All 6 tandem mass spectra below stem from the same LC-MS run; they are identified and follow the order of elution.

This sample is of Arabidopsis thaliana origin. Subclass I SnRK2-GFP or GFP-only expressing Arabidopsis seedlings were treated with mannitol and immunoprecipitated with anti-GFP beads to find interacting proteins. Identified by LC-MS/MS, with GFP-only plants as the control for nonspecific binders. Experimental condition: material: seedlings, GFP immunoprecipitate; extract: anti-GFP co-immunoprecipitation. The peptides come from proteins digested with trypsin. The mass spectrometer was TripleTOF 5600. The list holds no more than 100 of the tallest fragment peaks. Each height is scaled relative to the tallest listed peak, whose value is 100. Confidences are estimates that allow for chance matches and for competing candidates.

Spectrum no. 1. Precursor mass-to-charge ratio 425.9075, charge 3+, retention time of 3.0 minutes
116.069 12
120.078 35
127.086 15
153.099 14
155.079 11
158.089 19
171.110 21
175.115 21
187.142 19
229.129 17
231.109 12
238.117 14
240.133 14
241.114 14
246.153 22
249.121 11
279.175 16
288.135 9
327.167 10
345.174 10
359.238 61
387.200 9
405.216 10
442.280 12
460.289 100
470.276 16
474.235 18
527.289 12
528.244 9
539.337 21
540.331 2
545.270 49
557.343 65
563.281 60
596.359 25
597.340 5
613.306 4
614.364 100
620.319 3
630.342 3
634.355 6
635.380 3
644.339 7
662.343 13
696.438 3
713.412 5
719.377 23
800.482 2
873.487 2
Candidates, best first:
1) KEFASVGPTLAR (99%)
PTMs: none
Formula: C57H94N16O17
Theoretical neutral mass: 1274.6983 Da
Precursor mass error: +1.9 ppm
Residues the ladder does not order: K1-F3, A4-S5, A11-R12
What each peak is:
* 120.078 = imm. F
* 158.089 = y1-NH3
* 229.129 = y2-NH3
* 240.133 = b2-H2O
* 241.114 = b2-NH3
* 246.153 = y2
* 279.175 = y5²⁺
* 359.238 = y3
* 387.200 = b3-H2O
* 405.216 = b3
* 442.280 = y4-H2O
* 460.289 = y4
* 539.337 = y5-H2O
* 545.270 = b5-H2O
* 557.343 = y5
* 563.281 = b5
* 596.359 = y6-H2O
* 597.340 = y6-NH3
* 614.364 = y6
* 634.355 = a6
* 644.339 = b6-H2O
* 662.343 = b6
* 719.377 = b7

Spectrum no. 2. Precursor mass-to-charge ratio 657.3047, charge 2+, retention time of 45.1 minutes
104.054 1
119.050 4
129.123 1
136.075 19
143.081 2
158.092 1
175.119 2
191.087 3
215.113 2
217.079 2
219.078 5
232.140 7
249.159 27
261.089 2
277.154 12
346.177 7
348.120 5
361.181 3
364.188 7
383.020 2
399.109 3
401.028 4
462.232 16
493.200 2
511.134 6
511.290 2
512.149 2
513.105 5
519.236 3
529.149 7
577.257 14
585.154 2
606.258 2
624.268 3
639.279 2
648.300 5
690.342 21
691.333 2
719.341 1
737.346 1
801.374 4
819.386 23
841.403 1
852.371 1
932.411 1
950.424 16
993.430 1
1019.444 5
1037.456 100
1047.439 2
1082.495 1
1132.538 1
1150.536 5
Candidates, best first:
1) YLSMELDTEGR (99%)
PTMs: none
Formula: C55H88N14O21S
Theoretical neutral mass: 1312.5969 Da
Precursor mass error: -1.6 ppm
Residues the ladder does not order: none
What each peak is:
* 104.054 = imm. M
* 136.075 = imm. Y
* 158.092 = y1-NH3
* 175.119 = y1
* 215.113 = y2-NH3
* 219.078 = SM internal
* 232.140 = y2
* 249.159 = a2
* 261.089 = ME internal
* 277.154 = b2
* 346.177 = b3-H2O
* 348.120 = SME internal
* 361.181 = y3
* 364.188 = b3
* 462.232 = y4
* 519.236 = y9²⁺
* 577.257 = y5
* 606.258 = b5-H2O
* 624.268 = b5
* 648.300 = precursor-H2O²⁺
* 690.342 = y6
* 719.341 = b6-H2O
* 737.346 = b6
* 801.374 = y7-H2O
* 819.386 = y7
* 852.371 = b7
* 932.411 = y8-H2O
* 950.424 = y8
* 1019.444 = y9-H2O
* 1037.456 = y9
* 1132.538 = y10-H2O
* 1150.536 = y10

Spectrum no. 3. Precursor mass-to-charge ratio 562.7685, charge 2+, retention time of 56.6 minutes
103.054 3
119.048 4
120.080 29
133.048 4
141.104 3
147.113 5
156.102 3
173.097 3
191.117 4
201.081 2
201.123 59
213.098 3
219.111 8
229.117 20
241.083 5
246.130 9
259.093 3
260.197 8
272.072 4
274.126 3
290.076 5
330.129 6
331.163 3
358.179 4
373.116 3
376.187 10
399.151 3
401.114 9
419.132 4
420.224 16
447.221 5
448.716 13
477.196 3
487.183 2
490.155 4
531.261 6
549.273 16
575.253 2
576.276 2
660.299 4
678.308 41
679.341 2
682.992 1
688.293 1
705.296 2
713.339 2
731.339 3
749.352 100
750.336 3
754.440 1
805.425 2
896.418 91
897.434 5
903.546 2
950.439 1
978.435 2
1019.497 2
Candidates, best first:
1) DLFAEEC[Carbamidomethyl]LK (99%)
PTMs: carbamidomethylation on C7
Formula: C49H77N11O17S
Theoretical neutral mass: 1123.5220 Da
Precursor mass error: +0.4 ppm
Residues the ladder does not order: D1-L2
What each peak is:
* 120.080 = imm. F
* 147.113 = y1
* 191.117 = FA-CO internal
* 201.123 = a2
* 219.111 = FA internal
* 229.117 = b2
* 241.083 = EE-H2O internal
* 259.093 = EE internal
* 260.197 = y2
* 330.129 = AEE internal
* 358.179 = b3-H2O
* 376.187 = b3
* 420.224 = y3
* 447.221 = b4
* 448.716 = y7²⁺
* 477.196 = FAEE internal
* 531.261 = y4-H2O
* 549.273 = y4
* 576.276 = b5
* 660.299 = y5-H2O
* 678.308 = y5
* 705.296 = b6
* 731.339 = y6-H2O
* 749.352 = y6
* 896.418 = y7
* 978.435 = b8

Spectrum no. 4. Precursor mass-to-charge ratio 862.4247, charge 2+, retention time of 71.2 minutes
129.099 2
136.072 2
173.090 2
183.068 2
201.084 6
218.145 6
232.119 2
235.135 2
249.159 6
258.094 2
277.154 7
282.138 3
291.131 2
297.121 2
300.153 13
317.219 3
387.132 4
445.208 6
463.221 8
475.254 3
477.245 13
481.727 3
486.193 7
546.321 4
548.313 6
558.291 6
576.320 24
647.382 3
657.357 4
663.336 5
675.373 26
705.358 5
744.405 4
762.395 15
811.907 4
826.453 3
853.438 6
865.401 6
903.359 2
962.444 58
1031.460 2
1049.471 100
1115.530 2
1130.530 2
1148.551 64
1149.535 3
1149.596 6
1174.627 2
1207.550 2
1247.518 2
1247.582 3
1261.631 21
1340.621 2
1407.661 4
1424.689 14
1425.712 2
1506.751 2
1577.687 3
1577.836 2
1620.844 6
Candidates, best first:
1) EAVYLVSPC[Carbamidomethyl]EVC[Carbamidomethyl]VAK (99%)
PTMs: carbamidomethylation on C9 and carbamidomethylation on C12
Formula: C75H122N18O24S2
Theoretical neutral mass: 1722.8321 Da
Precursor mass error: +1.6 ppm
Residues the ladder does not order: E1-A2, L5-V6, V13-K15
What each peak is:
* 173.090 = a2
* 201.084 = b2
* 249.159 = YL-CO internal
* 277.154 = YL internal
* 300.153 = b3
* 317.219 = y3
* 387.132 = PC[Carbamidomethyl]E internal
* 445.208 = b4-H2O
* 463.221 = b4
* 477.245 = y4
* 481.727 = y8²⁺
* 558.291 = b5-H2O
* 576.320 = y5
* 657.357 = b6-H2O
* 675.373 = b6
* 705.358 = y6
* 744.405 = b7-H2O
* 762.395 = b7
* 865.401 = y7
* 962.444 = y8
* 1031.460 = y9-H2O
* 1049.471 = y9
* 1130.530 = b10-H2O
* 1148.551 = b10
* 1247.582 = b11
* 1261.631 = y11
* 1407.661 = y12-NH3
* 1424.689 = y12
* 1506.751 = y13-NH3

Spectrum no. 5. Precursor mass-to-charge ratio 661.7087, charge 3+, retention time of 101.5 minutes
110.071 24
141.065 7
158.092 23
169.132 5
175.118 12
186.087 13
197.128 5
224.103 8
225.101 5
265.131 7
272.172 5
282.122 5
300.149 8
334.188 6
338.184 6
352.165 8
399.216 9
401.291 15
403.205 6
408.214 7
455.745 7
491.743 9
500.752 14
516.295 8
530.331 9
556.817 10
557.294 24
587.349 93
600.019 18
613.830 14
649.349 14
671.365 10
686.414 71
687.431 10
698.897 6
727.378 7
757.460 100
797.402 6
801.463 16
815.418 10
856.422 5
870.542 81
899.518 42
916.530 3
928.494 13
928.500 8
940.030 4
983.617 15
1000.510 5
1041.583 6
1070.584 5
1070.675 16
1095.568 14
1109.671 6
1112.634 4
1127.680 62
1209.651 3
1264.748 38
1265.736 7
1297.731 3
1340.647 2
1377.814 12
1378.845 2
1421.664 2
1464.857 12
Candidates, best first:
1) NAPVHSIHGSLLAVGELLR (99%)
PTMs: none
Formula: C88H147N27O25
Theoretical neutral mass: 1982.1061 Da
Precursor mass error: -0.9 ppm
Residues the ladder does not order: N1-A2, P3-V4
What each peak is:
* 110.071 = imm. H
* 158.092 = a2
* 175.118 = y1
* 186.087 = b2
* 197.128 = PV internal
* 225.101 = HS internal
* 265.131 = b3-H2O
* 282.122 = HGS internal
* 334.188 = PVH internal
* 338.184 = HSI internal
* 401.291 = y3
* 491.743 = b10-H2O²⁺
* 500.752 = b10²⁺
* 530.331 = y4
* 557.294 = b11²⁺
* 587.349 = y5
* 600.019 = y17³⁺
* 613.830 = b12²⁺
* 649.349 = b13²⁺
* 671.365 = PVHSIH internal
* 686.414 = y6
* 698.897 = b14²⁺
* 757.460 = y7
* 801.463 = y15²⁺
* 870.542 = y8
* 899.518 = y17²⁺
* 983.617 = y9
* 1000.510 = b10
* 1070.675 = y10
* 1095.568 = b11-H2O
* 1109.671 = y11-H2O
* 1127.680 = y11
* 1209.651 = b12-NH3
* 1264.748 = y12
* 1377.814 = y13
* 1464.857 = y14

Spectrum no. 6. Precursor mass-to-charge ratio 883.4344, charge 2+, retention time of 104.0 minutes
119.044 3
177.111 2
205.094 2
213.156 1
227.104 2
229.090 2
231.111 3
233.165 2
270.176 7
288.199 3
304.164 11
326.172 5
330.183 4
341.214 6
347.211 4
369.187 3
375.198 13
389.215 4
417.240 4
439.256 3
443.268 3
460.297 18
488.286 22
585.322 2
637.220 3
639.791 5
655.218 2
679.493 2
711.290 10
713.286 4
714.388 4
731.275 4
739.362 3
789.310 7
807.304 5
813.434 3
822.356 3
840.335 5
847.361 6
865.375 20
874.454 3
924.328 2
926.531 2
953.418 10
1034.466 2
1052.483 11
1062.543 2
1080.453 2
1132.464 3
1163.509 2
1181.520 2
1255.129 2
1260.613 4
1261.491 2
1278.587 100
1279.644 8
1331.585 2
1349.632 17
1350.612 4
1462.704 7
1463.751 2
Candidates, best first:
1) FGVLAPEVLEGNYDDK (99%)
PTMs: none
Formula: C80H120N18O27
Theoretical neutral mass: 1764.8570 Da
Precursor mass error: -1.6 ppm
Residues the ladder does not order: F1-G2, G11-K16
What each peak is:
* 205.094 = b2
* 227.104 = PE internal
* 304.164 = b3
* 326.172 = PEV internal
* 439.256 = PEVL internal
* 488.286 = b5
* 639.791 = y11²⁺
* 711.290 = y6
* 714.388 = b7
* 813.434 = b8
* 840.335 = y7
* 926.531 = b9
* 953.418 = y8
* 1034.466 = y9-H2O
* 1052.483 = y9
* 1163.509 = y10-H2O
* 1181.520 = y10
* 1278.587 = y11
* 1331.585 = y12-H2O
* 1349.632 = y12
* 1462.704 = y13